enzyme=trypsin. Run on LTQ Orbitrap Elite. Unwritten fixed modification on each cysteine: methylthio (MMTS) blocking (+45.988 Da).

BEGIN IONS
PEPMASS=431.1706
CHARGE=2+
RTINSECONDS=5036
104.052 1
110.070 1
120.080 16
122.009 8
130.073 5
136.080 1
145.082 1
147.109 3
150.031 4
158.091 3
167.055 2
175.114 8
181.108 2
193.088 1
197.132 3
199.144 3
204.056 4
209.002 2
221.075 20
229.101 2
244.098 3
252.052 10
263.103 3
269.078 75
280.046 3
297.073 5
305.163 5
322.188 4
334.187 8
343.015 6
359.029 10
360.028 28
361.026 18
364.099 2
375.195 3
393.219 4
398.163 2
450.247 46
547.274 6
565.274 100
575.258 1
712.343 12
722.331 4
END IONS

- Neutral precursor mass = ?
  860.327 Da; that is (m/z − 1.00728) times 2.

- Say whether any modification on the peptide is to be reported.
  Nope.

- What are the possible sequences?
  CFDGAFR
Confidence in the match: 99%

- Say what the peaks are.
  y5 (565.274); a2 (269.078); y4 (450.247); imm F (120.080); y6 (712.343); a1 (122.009); b2 (297.073); y2-NH3 (305.163); y2 (322.188); int(FD) (263.103); y1-NH3 (158.091)

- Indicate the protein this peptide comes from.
  Sushi domain-containing protein (HPBE_LOCUS21300, A0A3P8FZW2), residues 111 to 117.